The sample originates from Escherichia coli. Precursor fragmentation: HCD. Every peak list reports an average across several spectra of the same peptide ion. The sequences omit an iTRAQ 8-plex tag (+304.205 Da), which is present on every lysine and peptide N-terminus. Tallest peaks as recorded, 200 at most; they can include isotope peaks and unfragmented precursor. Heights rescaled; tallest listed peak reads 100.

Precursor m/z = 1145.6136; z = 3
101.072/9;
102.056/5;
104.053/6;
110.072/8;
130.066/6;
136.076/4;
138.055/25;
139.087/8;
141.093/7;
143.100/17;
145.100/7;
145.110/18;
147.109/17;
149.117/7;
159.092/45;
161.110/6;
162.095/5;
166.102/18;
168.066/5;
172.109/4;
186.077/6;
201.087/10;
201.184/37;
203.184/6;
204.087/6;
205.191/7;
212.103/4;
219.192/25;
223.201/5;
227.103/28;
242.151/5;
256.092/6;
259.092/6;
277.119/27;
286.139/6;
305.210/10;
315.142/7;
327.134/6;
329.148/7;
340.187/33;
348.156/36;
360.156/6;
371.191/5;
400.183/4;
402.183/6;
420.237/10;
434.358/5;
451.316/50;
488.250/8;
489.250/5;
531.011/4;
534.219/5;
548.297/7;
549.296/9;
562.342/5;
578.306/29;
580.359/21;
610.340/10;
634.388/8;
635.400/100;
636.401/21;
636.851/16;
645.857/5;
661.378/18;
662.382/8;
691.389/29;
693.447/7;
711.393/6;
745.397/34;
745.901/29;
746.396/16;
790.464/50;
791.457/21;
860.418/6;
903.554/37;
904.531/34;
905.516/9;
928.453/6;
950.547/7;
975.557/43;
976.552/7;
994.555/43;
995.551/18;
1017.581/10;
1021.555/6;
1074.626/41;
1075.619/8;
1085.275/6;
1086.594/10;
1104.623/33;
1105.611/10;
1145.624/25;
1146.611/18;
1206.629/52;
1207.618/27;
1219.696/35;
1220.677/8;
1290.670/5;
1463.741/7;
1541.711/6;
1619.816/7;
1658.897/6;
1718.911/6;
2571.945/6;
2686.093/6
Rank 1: GTDIVLGGSWQAEVAALENPTAEQIEK
Conf.: 99%
Mods: only the fixed ones
Chemical formula: C137[13C]14H244N38[15N]2O50
Monoisotopic mass: 3433.8190 Da
Protein: Protein translocase subunit SecA (secA, P10408)
Residues the ladder does not order: G1-D3, Q11-N19, P20-T21, E23-Q24
Explained peaks:
451.316	y1 +K
580.359	y2 +E
693.447	y3 +I
950.547	y5 +EQ
1021.555	y6 +A
1219.696	y8 +PT
610.340	y8^2+
578.306	b3 +GTD
691.389	b4 +I
790.464	b5 +V
903.554	b6 +L
1017.581	b8 +GG
1104.623	b9 +S
1290.670	b10 +W
562.342	y2-18
1105.611	y7-17
1086.594	b9-18
1145.624	precursor^3+
242.151	int VAA
329.148	int QAE
371.191	int EQI
101.072	imm Q
102.056	imm E
159.092	imm W
305.210	cleaved tag
791.457	b5 isotope